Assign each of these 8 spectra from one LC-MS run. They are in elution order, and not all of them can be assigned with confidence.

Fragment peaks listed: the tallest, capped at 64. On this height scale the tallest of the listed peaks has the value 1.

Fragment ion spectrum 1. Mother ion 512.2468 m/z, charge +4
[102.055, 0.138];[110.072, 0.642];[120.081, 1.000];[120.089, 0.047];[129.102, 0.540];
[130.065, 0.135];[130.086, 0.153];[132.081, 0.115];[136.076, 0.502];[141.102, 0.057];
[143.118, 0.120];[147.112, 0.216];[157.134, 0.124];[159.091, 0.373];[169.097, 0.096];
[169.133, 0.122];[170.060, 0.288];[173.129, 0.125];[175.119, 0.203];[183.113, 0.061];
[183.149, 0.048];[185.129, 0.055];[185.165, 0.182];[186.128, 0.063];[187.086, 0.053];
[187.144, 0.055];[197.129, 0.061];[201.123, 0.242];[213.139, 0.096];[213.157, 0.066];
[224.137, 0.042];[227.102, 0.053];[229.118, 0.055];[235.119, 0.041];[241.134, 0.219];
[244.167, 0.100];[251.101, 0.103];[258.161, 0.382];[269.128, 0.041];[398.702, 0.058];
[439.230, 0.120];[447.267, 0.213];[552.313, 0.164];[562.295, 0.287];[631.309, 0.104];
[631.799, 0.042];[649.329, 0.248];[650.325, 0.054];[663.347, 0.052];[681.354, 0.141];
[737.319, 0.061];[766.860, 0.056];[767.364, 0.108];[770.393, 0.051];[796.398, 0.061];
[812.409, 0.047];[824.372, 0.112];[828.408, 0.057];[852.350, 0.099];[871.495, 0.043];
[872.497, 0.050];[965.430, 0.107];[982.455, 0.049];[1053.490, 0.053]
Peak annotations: 120.081 is imm(F), 110.072 is imm(H), 129.102 is y1-H2O+, 258.161 is a2+, 159.091 is imm(W), 562.295 is y5+, 649.329 is y6+, 201.123 is internal LD-CO, 147.112 is y1+, 447.267 is y4+, 130.086 is y1-NH3+, 824.372 is y16++, 767.364 is b7-H2O+, 965.430 is y9-NH3+, 631.309 is y12++, 796.398 is y7+, 398.702 is y7++, 766.860 is y15++, 229.118 is internal LD, 1053.490 is y10+, 982.455 is y9+, 224.137 is y4++
Candidate: WVLDGVDHAAADFSDGSRK
Confidence: very high
Bonds covered: 10 of 18
Precursor neutral mass: 2044.958 Da
Residues whose order the peaks leave open: W1-L3, G5-D7, H8-A9, A11-D12, G16-R18

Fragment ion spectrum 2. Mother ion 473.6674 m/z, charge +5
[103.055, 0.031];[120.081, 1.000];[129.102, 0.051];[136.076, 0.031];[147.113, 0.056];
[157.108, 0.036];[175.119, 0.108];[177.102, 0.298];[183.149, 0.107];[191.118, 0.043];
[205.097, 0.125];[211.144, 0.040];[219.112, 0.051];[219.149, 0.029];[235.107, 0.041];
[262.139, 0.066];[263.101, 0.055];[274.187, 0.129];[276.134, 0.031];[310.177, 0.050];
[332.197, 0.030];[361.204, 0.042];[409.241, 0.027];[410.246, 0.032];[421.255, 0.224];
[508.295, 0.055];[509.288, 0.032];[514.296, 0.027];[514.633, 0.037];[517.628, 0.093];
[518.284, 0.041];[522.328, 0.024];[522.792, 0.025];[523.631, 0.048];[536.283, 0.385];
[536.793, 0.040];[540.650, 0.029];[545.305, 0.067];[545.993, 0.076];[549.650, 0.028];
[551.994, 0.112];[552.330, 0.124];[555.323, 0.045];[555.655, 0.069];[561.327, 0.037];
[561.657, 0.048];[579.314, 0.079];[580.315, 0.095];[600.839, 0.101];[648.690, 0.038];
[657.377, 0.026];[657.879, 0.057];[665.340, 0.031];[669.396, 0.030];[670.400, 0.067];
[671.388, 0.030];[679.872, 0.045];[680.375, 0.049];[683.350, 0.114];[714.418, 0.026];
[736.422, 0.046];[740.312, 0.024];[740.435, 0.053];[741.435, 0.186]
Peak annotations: 120.081 is imm(F), 536.283 is y4+, 421.255 is y3+, 274.187 is y2+, 683.350 is y5+, 175.119 is y1+, 183.149 is internal PL-CO, 600.839 is b10++, 263.101 is internal FD, 561.657 is b15+++ M+1, 523.631 is b14+++, 235.107 is internal FD-CO, 211.144 is internal PL, 536.793 is b9++, 648.690 is b17+++, 561.327 is b15+++, 157.108 is y1-H2O+, 665.340 is y5-H2O+
Candidate: RPPRPHSPFKPLGTLFDFVR
Confidence: high
Bonds covered: 8 of 19
Precursor neutral mass: 2363.301 Da
Residues whose order the peaks leave open: R1-F9, P11-T14

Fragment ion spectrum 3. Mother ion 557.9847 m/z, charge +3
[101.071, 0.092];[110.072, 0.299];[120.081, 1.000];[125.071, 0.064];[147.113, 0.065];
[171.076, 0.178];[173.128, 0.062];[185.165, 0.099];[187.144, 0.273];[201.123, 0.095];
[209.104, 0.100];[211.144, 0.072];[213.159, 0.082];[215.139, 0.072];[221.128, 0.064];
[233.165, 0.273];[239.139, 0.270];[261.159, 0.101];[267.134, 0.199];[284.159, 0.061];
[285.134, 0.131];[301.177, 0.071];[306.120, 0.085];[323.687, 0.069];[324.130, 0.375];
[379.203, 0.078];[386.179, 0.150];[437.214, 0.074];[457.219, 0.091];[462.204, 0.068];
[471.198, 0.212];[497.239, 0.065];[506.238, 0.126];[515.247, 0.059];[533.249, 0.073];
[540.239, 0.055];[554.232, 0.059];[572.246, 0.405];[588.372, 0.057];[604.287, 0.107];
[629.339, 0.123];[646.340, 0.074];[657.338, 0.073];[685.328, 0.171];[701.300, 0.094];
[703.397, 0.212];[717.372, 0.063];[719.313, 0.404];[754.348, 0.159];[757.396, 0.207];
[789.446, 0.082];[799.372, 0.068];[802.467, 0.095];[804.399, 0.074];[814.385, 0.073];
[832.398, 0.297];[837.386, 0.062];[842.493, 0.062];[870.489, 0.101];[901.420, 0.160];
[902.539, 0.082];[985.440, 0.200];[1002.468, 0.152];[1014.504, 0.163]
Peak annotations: 120.081 is imm(F), 703.397 is y6+, 757.396 is b6+, 629.339 is b5+, 870.489 is b7+, 802.467 is y7+, 101.071 is imm(Q), 379.203 is b6++, 657.338 is b11++, 147.113 is y1+, 588.372 is y5+
Candidate: FDRPLQLVDQTLVK
Confidence: very high
Bonds covered: 7 of 13
Precursor neutral mass: 1670.932 Da
Residues whose order the peaks leave open: F1-L5, Q10-T11, L12-V13

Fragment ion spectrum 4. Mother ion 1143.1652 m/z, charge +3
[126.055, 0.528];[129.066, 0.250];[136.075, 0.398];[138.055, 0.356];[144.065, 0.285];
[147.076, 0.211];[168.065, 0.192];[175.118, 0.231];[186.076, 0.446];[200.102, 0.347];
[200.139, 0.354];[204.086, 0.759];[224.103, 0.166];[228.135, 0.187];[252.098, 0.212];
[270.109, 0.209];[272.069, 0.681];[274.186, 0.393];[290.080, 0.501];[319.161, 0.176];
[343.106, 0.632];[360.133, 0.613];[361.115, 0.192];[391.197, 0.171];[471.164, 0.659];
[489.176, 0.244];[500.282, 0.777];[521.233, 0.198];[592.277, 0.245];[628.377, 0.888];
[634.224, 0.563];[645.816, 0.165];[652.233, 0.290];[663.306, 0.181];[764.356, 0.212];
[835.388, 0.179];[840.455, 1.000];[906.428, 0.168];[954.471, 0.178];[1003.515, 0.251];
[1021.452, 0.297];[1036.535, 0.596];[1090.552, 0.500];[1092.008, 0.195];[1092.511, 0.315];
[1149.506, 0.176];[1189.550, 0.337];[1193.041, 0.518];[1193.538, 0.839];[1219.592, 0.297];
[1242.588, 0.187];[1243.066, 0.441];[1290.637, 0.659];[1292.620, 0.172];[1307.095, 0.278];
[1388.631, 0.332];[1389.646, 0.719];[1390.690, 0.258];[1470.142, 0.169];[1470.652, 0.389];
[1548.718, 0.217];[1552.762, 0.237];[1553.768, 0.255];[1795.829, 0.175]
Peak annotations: 840.455 is y7+, 628.377 is y5+, 1193.538 is y20++ M+1, 500.282 is y4+, 272.069 is b2-H2O+, 471.164 is b4-H2O+, 1290.637 is y11+, 343.106 is b3-H2O+, 360.133 is internal C[Carbamidomethyl]AQ, 634.224 is b5-H2O+, 1193.041 is y20++, 290.080 is b2+, 1090.552 is y9+, 136.075 is imm(Y), 274.186 is y2+, 1470.652 is y24++ M+1, 200.139 is internal LN-CO, 200.102 is internal AQ, 1388.631 is y23++, 1092.511 is y18++ M+1, 1219.592 is y10+, 652.233 is b5+, 1307.095 is y22++, 1553.768 is y13+ M+1, 1003.515 is y8+, 489.176 is b4+, 1552.762 is y13+, 175.118 is y1+, 1092.008 is y18++, 361.115 is b3+, 228.135 is internal LN, 1242.588 is y21++, 954.471 is y16++, 1149.506 is y19++, 391.197 is internal QYV, 1470.142 is y24++, 645.816 is y11++
Candidate: EC[Carbamidomethyl]AQYYEVSDC[Carbamidomethyl]DLNQYVAESYPDKPEVR
Confidence: very high
Bonds covered: 20 of 27
Precursor neutral mass: 3426.474 Da
Residues whose order the peaks leave open: E1-C2, C11-D12, L13-Q15, Y16-V17, P22-D23, P25-E26

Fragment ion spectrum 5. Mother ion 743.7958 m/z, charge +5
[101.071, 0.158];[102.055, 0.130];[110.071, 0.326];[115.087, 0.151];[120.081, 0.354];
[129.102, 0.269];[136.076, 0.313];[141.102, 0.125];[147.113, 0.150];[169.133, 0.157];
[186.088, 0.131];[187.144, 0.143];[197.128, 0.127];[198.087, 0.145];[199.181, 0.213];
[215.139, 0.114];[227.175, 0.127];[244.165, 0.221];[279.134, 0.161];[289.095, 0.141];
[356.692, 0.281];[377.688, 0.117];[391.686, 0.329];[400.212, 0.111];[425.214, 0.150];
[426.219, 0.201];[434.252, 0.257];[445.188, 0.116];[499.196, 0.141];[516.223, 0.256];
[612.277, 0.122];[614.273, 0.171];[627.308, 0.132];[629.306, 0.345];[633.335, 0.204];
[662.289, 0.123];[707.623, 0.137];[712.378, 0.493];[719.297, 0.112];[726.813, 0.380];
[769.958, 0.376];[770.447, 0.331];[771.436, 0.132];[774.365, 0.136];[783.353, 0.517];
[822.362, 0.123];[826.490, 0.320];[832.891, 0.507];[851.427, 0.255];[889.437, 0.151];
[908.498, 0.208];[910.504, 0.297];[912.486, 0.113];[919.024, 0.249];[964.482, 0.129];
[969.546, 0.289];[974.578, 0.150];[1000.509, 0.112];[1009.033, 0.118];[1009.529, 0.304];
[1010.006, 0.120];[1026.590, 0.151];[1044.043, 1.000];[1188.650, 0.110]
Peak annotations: 783.353 is b13++, 832.891 is b14++, 726.813 is b12++, 110.071 is imm(H), 826.490 is y14++, 136.076 is imm(Y), 910.504 is y16-NH3++, 969.546 is y17++, 129.102 is y1-H2O+, 919.024 is y16++, 101.071 is imm(Q), 889.437 is b15++, 974.578 is y8+, 147.113 is y1+, 187.144 is y3++, 102.055 is imm(E), 662.289 is b11++
Candidate: ARSEYKDTDQEELVLTGQISLNHLHVDHLLLK
Confidence: high
Bonds covered: 10 of 31
Precursor neutral mass: 3713.943 Da
Residues whose order the peaks leave open: A1-E11, G17-Q18, I19-L24, H25-L29

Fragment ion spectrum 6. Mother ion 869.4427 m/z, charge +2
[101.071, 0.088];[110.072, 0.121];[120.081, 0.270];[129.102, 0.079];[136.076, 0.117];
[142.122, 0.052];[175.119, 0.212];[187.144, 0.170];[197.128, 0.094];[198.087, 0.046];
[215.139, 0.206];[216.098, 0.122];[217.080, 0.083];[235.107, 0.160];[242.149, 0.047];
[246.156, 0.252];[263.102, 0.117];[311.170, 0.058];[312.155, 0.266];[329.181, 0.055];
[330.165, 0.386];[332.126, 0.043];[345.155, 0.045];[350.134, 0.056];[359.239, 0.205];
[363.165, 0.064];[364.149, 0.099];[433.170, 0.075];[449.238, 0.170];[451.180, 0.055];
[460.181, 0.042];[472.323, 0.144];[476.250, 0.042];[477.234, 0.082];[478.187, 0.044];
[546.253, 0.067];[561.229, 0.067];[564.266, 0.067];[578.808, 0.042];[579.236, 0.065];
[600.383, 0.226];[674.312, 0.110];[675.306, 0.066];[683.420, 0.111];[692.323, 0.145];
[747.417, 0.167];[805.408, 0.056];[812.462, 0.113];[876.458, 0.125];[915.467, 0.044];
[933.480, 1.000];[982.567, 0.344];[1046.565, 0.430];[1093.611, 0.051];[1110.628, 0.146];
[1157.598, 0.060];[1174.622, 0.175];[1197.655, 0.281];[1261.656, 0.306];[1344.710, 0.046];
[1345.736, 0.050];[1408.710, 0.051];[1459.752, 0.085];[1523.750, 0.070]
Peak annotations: 933.480 is y9+, 1046.565 is y10+, 330.165 is b3+, 982.567 is y10-CH4SO+, 1261.656 is y12+, 1197.655 is y12-CH4SO+, 120.081 is imm(F), 312.155 is b3-H2O+, 246.156 is y2+, 600.383 is y6+, 175.119 is y1+, 215.139 is b2+, 359.239 is y3+, 1174.622 is y11+, 449.238 is a4+, 187.144 is a2+, 747.417 is y7+, 235.107 is internal FS, 1110.628 is y11-CH4SO+, 692.323 is b6+, 472.323 is y4+, 876.458 is y8+, 216.098 is internal SQ, 263.102 is internal DF, 812.462 is y8-CH4SO+, 683.420 is y7-CH4SO+, 674.312 is b6-H2O+, 364.149 is internal TDF, 197.128 is b2-H2O+, 101.071 is imm(Q), 1459.752 is y14-CH4SO+, 217.080 is internal TD, 477.234 is b4+, 1523.750 is y14+, 564.266 is b5+, 546.253 is b5-H2O+, 363.165 is internal FSQ, 1157.598 is y11-NH3+, 311.170 is internal SQL-H2O, 805.408 is b7+, 350.134 is internal DFS, 451.180 is internal TDFS, 329.181 is internal SQL, 242.149 is internal QL, 198.087 is internal SQ-H2O, 345.155 is internal FSQ-H2O, 915.467 is y9-H2O+, 332.126 is internal DFS-H2O, 476.250 is internal FSQL, 578.808 is y11-H2O++
Candidate: ITDFSQLGEM[Oxidation]GALLAR
Confidence: very high
Bonds covered: 13 of 15
Precursor neutral mass: 1736.871 Da
Residues whose order the peaks leave open: I1-T2, G11-A12

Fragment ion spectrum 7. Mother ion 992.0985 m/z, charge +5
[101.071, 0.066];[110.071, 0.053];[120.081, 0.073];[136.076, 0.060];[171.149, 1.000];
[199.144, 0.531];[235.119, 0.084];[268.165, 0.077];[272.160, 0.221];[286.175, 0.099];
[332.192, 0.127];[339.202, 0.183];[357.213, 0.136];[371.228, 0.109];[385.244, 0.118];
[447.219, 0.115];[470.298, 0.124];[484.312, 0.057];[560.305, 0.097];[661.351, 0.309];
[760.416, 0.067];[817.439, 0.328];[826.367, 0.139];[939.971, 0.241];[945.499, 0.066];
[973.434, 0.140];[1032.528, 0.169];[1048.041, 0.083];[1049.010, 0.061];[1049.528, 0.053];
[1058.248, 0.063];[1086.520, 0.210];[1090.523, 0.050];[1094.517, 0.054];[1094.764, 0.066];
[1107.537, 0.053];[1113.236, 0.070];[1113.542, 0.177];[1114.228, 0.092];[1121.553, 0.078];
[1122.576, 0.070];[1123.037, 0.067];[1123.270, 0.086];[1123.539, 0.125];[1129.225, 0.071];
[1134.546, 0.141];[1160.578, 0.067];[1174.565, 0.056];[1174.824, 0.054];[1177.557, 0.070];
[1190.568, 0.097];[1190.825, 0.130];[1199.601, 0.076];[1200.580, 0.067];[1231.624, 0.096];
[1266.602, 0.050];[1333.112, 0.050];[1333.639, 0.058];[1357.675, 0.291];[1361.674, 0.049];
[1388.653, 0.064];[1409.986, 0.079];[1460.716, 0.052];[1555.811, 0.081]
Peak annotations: 1134.546 is y9+, 1199.601 is b29+++, 120.081 is imm(F), 101.071 is imm(Q), 1049.010 is b17++, 136.076 is imm(Y), 110.071 is imm(H)
Candidate: GQLEDIVEHMRRFSWPDYLVFVTMLFLC[Carbamidomethyl]ILIGIYFGFM[Oxidation]QR
Confidence: low
Also possible: GQLEDIVEHMRRFSWPDYLVFVTM[Oxidation]LFLC[Carbamidomethyl]ILIGIYFGFMQR - very low
Precursor neutral mass: 4955.456 Da

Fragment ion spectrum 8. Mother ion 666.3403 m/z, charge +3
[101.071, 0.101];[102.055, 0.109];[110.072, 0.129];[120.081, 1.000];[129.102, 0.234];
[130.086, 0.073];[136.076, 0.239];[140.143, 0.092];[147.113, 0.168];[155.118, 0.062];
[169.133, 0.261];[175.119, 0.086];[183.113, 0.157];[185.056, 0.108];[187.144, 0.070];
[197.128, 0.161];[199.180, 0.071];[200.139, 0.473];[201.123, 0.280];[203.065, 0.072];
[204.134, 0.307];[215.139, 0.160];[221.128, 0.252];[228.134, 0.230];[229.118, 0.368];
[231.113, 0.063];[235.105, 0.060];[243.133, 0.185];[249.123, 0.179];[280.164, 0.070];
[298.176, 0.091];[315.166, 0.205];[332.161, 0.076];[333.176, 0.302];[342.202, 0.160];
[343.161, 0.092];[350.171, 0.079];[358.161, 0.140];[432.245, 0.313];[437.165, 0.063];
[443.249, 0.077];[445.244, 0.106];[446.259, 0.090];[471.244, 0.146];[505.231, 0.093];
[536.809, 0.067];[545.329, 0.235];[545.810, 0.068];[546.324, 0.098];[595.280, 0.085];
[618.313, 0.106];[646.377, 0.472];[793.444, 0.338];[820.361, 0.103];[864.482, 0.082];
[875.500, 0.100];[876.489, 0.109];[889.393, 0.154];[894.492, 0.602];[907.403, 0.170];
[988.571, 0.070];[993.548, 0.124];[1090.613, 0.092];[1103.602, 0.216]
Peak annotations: 120.081 is imm(F), 894.492 is y8+, 646.377 is y6+, 229.118 is b2+, 793.444 is y7+, 432.245 is y4+, 204.134 is y2+, 333.176 is y3+, 201.123 is a2+, 169.133 is internal PV-CO, 221.128 is internal TF-CO, 545.329 is y5+, 129.102 is y1-H2O+, 315.166 is y3-H2O+, 243.133 is internal LE, 249.123 is internal TF, 907.403 is b8+, 147.113 is y1+, 197.128 is internal PV, 215.139 is internal TL, 342.202 is b3+, 889.393 is b8-H2O+, 471.244 is b4+, 358.161 is internal DLE, 876.489 is y8-H2O+, 102.055 is imm(E), 185.056 is internal SD-H2O, 618.313 is b5+, 445.244 is internal PVTF, 505.231 is internal DLEF, 1090.613 is y10+, 298.176 is internal PVT, 350.171 is internal TFT, 443.249 is a4+, 332.161 is internal TFT-H2O, 130.086 is y1-NH3+, 203.065 is internal SD, 280.164 is internal PVT-H2O, 187.144 is internal TL-CO, 545.810 is y10++, 536.809 is y10-H2O++, 437.165 is internal FSDS, 231.113 is internal TF-H2O, 235.105 is internal FS
Candidate: LDLEFSDSPVTFTLVEGK
Confidence: very high
Bonds covered: 13 of 17
Precursor neutral mass: 1995.999 Da
Residues whose order the peaks leave open: L1-D2, S6-S8, P9-V10

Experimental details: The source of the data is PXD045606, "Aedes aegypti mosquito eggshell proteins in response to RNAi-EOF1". Material from Aedes aegypti aegypti was analysed. The protein sample was treated with trypsin for digestion. Data acquired on Q Exactive Plus.